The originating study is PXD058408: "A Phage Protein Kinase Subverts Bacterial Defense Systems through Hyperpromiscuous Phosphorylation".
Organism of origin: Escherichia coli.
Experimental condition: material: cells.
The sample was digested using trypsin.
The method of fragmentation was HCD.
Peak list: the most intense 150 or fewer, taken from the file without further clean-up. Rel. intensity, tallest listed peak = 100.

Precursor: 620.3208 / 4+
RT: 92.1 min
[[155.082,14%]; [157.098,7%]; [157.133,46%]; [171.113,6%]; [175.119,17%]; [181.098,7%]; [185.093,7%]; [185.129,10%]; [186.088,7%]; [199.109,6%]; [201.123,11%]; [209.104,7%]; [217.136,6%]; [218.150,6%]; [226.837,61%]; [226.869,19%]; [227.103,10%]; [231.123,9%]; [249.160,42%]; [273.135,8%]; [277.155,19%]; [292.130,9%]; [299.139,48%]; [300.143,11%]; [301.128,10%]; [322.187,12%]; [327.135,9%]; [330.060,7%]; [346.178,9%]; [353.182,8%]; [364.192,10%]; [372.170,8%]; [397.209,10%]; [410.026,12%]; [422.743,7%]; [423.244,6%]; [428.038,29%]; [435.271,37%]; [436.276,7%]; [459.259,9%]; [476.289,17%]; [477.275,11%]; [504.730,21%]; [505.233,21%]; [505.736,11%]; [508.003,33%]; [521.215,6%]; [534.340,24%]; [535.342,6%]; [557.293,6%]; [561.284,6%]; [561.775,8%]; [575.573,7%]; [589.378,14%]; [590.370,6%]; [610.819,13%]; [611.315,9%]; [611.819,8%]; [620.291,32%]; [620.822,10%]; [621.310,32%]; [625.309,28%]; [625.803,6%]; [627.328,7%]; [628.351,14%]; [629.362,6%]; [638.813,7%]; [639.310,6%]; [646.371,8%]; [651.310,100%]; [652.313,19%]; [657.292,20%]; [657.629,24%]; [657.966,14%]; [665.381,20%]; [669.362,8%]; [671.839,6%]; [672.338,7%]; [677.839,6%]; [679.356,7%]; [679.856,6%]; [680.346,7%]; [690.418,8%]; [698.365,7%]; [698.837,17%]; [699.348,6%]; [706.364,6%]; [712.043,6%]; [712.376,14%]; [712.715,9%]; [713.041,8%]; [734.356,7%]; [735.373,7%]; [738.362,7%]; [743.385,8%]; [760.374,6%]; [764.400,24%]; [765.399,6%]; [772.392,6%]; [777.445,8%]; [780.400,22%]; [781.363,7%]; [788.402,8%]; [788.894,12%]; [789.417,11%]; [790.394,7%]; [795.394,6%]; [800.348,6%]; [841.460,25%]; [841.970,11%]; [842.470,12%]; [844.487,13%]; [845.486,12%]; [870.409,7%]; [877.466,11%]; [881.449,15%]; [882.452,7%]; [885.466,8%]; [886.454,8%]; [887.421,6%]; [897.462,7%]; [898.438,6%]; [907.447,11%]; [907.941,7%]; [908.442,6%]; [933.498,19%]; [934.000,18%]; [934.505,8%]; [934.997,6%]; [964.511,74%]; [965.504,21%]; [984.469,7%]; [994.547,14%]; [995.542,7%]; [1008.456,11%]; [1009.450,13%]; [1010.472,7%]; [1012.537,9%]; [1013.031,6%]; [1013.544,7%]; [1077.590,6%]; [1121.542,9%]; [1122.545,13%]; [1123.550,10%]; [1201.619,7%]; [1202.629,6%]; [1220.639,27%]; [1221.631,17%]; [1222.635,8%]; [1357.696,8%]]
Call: YYQGTPSPVKHPELTDMVIFR - 0.99
Precursor mass error: +5.1 ppm; Intensity explained: 27%; Bonds covered: 16 of 20; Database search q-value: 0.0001; From protein: Isocitrate dehydrogenase [NADP] (icd, P08200); Residues: 133-153; Organism: Escherichia coli
Identified fragments: y1 = 175.119; a2 = 299.139; a2 M+1 = 300.143; y2 = 322.187; b2 = 327.135; y3 = 435.271; y3 M+1 = 436.276; y4 = 534.340; y4 M+1 = 535.342; b10^2 = 561.284; y10^2 = 610.819; y10^2 M+1 = 611.315; y10^2 M+2 = 611.819; int PSPVKH = 646.371; y5 = 665.381; y11^2 = 679.356; y11^2 M+1 = 679.856; b13-17^2 = 734.356; y12^2 = 743.385; y20^3 = 772.392; y6 = 780.400; b14-18^2 = 790.394; y14^2 = 841.460; y7 = 881.449; y7 M+1 = 882.452; b16-18^2 = 898.438; b16^2 = 907.447; b16^2 M+1 = 907.941; b16^2 M+2 = 908.442; y16^2 = 933.498; y16^2 M+1 = 934.000; y16^2 M+2 = 934.505; y8 = 994.547; y8 M+1 = 995.542; y18^2 = 1012.537; y18^2 M+1 = 1013.031; b10 = 1121.542; y10 = 1220.639; y10 M+1 = 1221.631; y10 M+2 = 1222.635; y11 = 1357.696